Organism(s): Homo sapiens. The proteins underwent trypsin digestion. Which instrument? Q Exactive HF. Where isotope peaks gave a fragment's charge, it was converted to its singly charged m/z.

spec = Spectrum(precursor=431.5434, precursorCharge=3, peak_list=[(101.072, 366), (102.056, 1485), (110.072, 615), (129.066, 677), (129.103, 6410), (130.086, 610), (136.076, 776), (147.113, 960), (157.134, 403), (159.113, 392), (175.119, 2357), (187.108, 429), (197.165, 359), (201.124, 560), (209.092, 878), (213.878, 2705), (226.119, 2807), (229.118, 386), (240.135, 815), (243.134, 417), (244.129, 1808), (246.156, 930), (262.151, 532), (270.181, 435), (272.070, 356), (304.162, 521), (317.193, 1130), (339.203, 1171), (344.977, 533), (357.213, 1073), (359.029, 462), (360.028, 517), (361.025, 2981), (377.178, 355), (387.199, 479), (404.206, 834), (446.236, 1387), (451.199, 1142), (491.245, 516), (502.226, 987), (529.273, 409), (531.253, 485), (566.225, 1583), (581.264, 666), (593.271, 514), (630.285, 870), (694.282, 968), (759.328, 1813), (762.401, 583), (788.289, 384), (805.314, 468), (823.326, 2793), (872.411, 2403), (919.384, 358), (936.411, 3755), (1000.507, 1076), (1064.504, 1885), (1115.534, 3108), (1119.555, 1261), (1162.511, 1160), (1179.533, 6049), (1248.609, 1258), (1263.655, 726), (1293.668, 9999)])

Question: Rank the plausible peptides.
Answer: IDKLEQDM[Oxidation]ER
Probability correct: 99%

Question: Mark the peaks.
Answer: 1179.533 -> y9; 936.411 -> y7; 1115.534 -> y9-CH4SO; 823.326 -> y6; 872.411 -> y7-CH4SO; 175.119 -> y1; 1064.504 -> y8; 759.328 -> y6-CH4SO; 566.225 -> y4; 102.056 -> immonium E; 339.203 -> b3-H2O; 1162.511 -> y9-NH3; 451.199 -> y3; 1000.507 -> y8-CH4SO; 357.213 -> b3; 502.226 -> y4-CH4SO; 694.282 -> y5; 630.285 -> y5-CH4SO; 581.264 -> y9-H2O 2+; 201.124 -> a2; 304.162 -> y2; 387.199 -> y3-CH4SO; 805.314 -> y6-H2O; 229.118 -> b2; 101.072 -> immonium Q; 919.384 -> y7-NH3

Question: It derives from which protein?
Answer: Zinc finger CCCH domain-containing protein 15 (ZC3H15, Q8WU90), residues 267 to 276.

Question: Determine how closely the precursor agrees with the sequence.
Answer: The error is +0.4 ppm relative to the theoretical m/z of 431.5432.